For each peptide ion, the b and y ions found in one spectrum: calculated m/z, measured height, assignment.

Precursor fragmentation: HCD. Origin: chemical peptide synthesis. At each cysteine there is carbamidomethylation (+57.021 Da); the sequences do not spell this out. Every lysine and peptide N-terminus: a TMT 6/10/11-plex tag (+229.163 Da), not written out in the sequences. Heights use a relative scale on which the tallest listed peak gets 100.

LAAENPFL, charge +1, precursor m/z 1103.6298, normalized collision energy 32
(279.17,4) [y2]; (343.25,34) [b1]
(376.22,10) [y3]; (414.29,59) [b2]
(485.33,42) [b3]; (490.27,3) [y4]
(614.37,78) [b4]; (728.41,100) [b5]
(825.47,12) [b6]; (972.54,16) [b7]

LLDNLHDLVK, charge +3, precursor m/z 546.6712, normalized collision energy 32
(343.25,5) [b1]; (376.28,48) [y1]
(420.76,42) [y5++]; (456.34,4) [b2]
(468.28,23) [b6++]; (475.34,55) [y2]
(525.79,100) [b7++]; (534.32,7) [y7++]
(571.37,29) [b3]; (582.33,21) [b8++]
(588.43,54) [y3]; (631.87,4) [b9++]
(648.38,2) [y9++]; (685.41,53) [b4]
(703.46,85) [y4]; (798.49,74) [b5]
(840.51,13) [y5]

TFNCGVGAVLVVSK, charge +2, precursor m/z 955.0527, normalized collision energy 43
(331.22,97) [b1]; (376.28,73) [y1]
(463.31,100) [y2]; (478.29,38) [b2]
(550.87,4) [y9++]; (562.38,57) [y3]
(592.33,41) [b3]; (661.44,27) [y4]
(752.36,30) [b4]; (774.53,21) [y5]
(809.38,61) [b5]; (873.60,6) [y6]
(908.45,28) [b6]; (965.47,45) [b7]
(1001.66,10) [y8]; (1036.51,56) [b8]
(1100.72,5) [y9]; (1135.58,31) [b9]
(1157.75,3) [y10]; (1248.66,12) [b10]
(1347.73,4) [b11]